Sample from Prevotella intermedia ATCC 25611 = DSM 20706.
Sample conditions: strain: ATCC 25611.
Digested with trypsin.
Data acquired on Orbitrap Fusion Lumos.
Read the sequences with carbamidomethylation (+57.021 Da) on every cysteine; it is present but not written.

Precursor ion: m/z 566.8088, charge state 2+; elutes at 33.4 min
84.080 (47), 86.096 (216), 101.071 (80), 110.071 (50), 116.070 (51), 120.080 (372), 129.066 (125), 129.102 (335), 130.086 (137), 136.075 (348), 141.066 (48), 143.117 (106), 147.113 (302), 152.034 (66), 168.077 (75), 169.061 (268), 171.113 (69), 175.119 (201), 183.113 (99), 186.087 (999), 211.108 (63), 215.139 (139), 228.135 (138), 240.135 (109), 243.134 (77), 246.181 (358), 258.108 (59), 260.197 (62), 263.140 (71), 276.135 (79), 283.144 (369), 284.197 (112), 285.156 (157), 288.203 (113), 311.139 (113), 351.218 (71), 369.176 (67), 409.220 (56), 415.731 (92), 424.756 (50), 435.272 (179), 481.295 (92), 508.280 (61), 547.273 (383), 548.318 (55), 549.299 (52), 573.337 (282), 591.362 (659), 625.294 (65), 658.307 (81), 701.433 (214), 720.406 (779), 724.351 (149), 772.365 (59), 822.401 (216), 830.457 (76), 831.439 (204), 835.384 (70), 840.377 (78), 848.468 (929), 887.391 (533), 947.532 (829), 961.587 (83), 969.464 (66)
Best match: GQVQEGVFIR
Conf.: 50%
Next best: GQVQEGVFLR (prob. 50%)
Neutral mass: 1131.603 Da
Annotated peaks for the leading candidate: 175.119 [y(1)+]; 288.203 [y(2)+]; 435.272 [y(3)+]; 591.362 [y(5)+]; 720.406 [y(6)+]; 848.468 [y(7)+]; 947.532 [y(8)+]; 186.087 [b(2)+]; 285.156 [b(3)+]; 830.457 [y(7)-H2O+]; 831.439 [y(7)-NH3+]; 415.731 [y(7)-H2O++]; 168.077 [b(2)-H2O+]; 169.061 [b(2)-NH3+]; 228.135 [int QV]; 258.108 [int QE]; 86.096 [imm(L/I)]; 101.071 [imm(Q)]; 120.080 [imm(F)]
Probable second peptide in the scan: GILFKGEVIR, 2+, precursor 566.35. Ions: 171.113 [b(2)+]; 284.197 [b(3)+]; 573.337 [y(5)+]; 701.433 [y(6)+]; 961.587 [y(8)+]